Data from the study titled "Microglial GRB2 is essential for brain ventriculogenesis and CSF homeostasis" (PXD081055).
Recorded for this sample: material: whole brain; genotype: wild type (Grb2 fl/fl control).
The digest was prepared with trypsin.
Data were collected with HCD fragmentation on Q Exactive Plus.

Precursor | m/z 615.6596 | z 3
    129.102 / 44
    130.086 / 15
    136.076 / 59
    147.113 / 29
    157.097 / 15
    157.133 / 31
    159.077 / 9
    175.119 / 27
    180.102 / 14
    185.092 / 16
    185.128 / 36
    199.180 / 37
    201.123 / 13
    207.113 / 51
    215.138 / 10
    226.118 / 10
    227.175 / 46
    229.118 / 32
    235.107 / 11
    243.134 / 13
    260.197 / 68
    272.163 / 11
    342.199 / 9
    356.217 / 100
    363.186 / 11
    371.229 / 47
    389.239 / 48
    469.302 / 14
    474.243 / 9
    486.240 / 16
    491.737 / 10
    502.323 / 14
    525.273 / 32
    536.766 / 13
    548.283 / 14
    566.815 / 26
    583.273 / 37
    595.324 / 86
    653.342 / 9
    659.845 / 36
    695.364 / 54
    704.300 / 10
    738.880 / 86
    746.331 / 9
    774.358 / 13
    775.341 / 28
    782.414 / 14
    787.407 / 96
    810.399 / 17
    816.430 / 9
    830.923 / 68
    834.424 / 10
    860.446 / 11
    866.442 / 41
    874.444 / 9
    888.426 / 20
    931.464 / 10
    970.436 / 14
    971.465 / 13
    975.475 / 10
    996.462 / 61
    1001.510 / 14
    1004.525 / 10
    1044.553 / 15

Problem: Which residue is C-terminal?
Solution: Arginine (R).

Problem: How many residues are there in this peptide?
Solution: Its length is 19 residues.

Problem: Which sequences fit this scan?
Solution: LASPSAEGPPRPSPGTAPR, probability 0.99

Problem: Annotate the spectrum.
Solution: 175.119: y1 | 782.414: y8 | 566.815: y11(2+) | 595.324: y12(2+) | 659.845: y13(2+) | 695.364: y14(2+) | 738.880: y15(2+) | 525.273: y16(3+) | 830.923: y17(2+) | 866.442: y18(2+) | 185.128: b2 | 272.163: b3 | 810.399: b9 | 787.407: b17(2+) | 157.133: a2